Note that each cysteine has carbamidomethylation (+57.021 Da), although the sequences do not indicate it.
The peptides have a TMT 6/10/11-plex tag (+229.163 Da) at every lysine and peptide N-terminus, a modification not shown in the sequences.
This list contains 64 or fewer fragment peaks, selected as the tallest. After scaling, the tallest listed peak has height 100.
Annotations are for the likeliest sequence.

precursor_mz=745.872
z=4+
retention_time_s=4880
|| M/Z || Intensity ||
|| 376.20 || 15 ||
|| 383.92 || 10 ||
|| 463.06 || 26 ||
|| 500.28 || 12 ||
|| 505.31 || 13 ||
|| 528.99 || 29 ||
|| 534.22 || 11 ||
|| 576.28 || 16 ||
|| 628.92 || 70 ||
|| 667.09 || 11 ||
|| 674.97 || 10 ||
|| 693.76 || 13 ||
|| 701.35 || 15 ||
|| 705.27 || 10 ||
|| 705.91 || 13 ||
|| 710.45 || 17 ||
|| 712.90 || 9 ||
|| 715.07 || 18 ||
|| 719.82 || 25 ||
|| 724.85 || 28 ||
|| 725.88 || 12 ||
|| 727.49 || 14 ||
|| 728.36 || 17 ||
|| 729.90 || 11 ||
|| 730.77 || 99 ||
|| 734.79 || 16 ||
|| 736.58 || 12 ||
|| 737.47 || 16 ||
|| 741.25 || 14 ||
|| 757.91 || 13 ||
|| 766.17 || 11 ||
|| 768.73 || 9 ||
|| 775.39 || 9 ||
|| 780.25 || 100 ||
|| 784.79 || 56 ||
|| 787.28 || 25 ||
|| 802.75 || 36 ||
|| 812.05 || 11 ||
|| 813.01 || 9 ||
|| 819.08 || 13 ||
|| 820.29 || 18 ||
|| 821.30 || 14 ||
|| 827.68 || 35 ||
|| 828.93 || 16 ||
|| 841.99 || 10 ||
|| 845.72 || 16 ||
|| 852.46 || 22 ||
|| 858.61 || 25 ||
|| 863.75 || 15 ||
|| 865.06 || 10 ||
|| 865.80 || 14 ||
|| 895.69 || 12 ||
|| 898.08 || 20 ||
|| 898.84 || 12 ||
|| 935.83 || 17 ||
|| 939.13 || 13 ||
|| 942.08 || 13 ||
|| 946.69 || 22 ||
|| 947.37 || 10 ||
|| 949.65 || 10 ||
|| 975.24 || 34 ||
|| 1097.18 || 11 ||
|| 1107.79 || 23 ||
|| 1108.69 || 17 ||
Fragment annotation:
* 500.28 = y4
* 715.07 = y12(2+)
* 628.92 = y16(3+)
* 784.79 = b19(3+)
* 827.68 = b20(3+) +E
* 383.92 = y6(2+) or b5(2+)
* 898.08 = b14(2+) or y15-H2O(2+)
Peptide candidates:
- FMGNSSEDALDRELTFGDHELVIR: 0.98
Chemical formula: C126[13C]4H203N34[15N]O43S | Monoisotopic mass: 2979.4599 Da | Backbone bonds with an ion: 4 of 23 | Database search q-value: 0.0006 | Source protein: Sodium/hydrogen exchanger 6 (Slc9a6, A1L3P4) | Precursor neutral mass: 2979.459 Da | Residues whose order the peaks leave open: F1-D8, A9-R12, E13-H19, L21-R24

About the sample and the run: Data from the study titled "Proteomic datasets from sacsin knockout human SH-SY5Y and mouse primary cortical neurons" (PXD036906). The sample material stems from Mus musculus. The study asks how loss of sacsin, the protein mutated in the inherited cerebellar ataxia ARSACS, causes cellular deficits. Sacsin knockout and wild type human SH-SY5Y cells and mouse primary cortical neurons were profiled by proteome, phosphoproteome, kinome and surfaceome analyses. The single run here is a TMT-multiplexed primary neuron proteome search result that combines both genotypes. Proteolysis was carried out with trypsin. The fragments were produced by CID. Fragments were measured at unit resolution, so match them within 0.5 m/z.